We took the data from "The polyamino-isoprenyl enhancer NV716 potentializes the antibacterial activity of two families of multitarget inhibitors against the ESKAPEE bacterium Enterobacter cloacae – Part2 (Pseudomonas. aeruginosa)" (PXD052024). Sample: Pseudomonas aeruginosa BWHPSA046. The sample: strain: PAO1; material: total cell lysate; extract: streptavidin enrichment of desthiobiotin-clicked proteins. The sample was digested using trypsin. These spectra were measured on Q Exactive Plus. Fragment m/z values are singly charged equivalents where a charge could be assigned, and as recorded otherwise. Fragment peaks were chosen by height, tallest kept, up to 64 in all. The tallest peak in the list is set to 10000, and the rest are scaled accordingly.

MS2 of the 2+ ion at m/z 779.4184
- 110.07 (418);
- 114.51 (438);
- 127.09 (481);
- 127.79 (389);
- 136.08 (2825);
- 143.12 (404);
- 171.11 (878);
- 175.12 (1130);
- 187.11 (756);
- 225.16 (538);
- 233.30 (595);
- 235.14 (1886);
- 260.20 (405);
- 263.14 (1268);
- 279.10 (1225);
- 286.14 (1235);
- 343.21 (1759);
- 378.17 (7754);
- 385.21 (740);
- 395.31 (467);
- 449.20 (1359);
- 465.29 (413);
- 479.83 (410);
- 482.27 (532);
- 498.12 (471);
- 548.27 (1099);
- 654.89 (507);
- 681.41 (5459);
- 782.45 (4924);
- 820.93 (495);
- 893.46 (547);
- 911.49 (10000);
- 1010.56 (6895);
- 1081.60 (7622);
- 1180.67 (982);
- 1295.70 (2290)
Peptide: VYDVAVETPLQPAR 99%
Mods: none | Elemental formula: C70H112N18O22 | Calculated mass: 1556.8199 Da | Precursor mass error: +1.5 ppm | Matched intensity: 89% | Bond coverage: 9 of 13 | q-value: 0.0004
Fragment assignments: 175.12 -> y1 | 343.21 -> y3 | 681.41 -> y6 | 782.45 -> y7 | 911.49 -> y8 | 1010.56 -> y9 | 1081.60 -> y10 | 1180.67 -> y11 | 1295.70 -> y12 | 263.14 -> b2 | 378.17 -> b3 | 548.27 -> b5 | 235.14 -> a2 | 143.12 -> internal VA-CO | 171.11 -> internal VA | 279.10 -> internal YD | 286.14 -> internal DVA | 385.21 -> internal DVAV | 449.20 -> internal YDVA | 136.08 -> immonium Y